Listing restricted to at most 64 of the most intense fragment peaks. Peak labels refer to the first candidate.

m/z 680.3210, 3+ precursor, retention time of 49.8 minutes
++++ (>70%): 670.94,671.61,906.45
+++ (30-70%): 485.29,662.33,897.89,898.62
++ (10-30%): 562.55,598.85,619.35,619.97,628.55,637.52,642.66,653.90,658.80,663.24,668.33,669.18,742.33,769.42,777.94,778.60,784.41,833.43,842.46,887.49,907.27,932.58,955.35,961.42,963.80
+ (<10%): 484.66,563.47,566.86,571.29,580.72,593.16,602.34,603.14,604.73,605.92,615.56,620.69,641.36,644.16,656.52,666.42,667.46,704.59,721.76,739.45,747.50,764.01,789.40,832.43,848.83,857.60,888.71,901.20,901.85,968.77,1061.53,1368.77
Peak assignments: [(485.29, "y4 or b4"), (619.35, "b10-H2O²⁺"), (628.55, "b10²⁺"), (656.52, "y10²⁺"), (671.61, "y5"), (777.94, "y12²⁺ or b12²⁺"), (784.41, "y6"), (833.43, "y13-H2O²⁺"), (842.46, "y13²⁺"), (898.62, "y7"), (906.45, "y14²⁺"), (963.80, "y15²⁺"), (1061.53, "y8"), (1368.77, "b11")]
Possible sequences: {"LNQENEHIYNLWC(cam)SGR(+6)": "very strong"}
Chemical formula: C81[13C]6H129N27O28S | Theoretical neutral mass: 2037.9422 Da | Matched intensity: 37% | Cleavages seen: 8 of 15

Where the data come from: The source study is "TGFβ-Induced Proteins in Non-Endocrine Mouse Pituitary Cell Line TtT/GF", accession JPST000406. The sample comes from Mus musculus. Sample conditions: strain: TtT/GF; material: cultured cells; silac mix: vehicle (light) and TGFβ (heavy); fraction: fraction 9. Digest: trypsin. Acquisition was done on LTQ Orbitrap. MS2 resolution: low (0.5 m/z tolerance).